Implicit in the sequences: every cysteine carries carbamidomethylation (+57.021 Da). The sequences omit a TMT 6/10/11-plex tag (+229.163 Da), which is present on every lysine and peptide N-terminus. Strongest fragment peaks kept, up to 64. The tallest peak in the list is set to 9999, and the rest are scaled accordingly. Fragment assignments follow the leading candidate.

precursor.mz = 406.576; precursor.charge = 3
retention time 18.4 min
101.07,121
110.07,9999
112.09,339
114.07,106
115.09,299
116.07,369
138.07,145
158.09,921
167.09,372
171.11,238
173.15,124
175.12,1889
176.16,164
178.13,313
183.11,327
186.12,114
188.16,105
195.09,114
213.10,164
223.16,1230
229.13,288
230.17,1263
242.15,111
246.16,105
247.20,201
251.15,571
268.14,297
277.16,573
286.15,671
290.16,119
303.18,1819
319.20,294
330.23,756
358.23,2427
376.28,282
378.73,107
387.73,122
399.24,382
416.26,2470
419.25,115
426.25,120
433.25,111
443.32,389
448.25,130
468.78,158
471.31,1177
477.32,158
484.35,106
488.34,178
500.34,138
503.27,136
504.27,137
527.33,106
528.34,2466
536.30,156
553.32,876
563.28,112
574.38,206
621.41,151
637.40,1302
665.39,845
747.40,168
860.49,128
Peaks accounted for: 175.12 = y1 | 246.16 = y2 | 303.18 = y3 | 416.26 = y4 | 553.32 = y5 | 277.16 = y5^2 | 747.40 = y7 | 860.49 = y8 | 358.23 = b1 | 471.31 = b2 | 528.34 = b3 | 665.39 = b4 | 158.09 = y1-17 | 229.13 = y2-17 | 286.15 = y3-17 | 399.24 = y4-17 | 536.30 = y5-17 | 330.23 = a1 | 443.32 = a2 | 500.34 = a3 | 637.40 = a4 | 167.09 = int GH-28 | 171.11 = int LG | 195.09 = int GH | 223.16 = int HI-28 | 242.15 = int IGA | 251.15 = int HI | 101.07 = Q immonium | 110.07 = H immonium | 112.09 = R-17 immonium | 230.17 = whole tag
Proposed sequence: QLGHHIGAR (0.99)
Modifications: only the fixed ones
Formula: C50[13C]4H89N18[15N]O13
Bond coverage: 8 of 8
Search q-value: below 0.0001
From protein: Nebulin (Neb, A0A571BF58)
Stretches of unproven order: none

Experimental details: The sample was prepared from Mus musculus. Sample details: material: skeletal muscle. The enzyme used for digestion was trypsin. Instrument for these spectra: Q Exactive HF.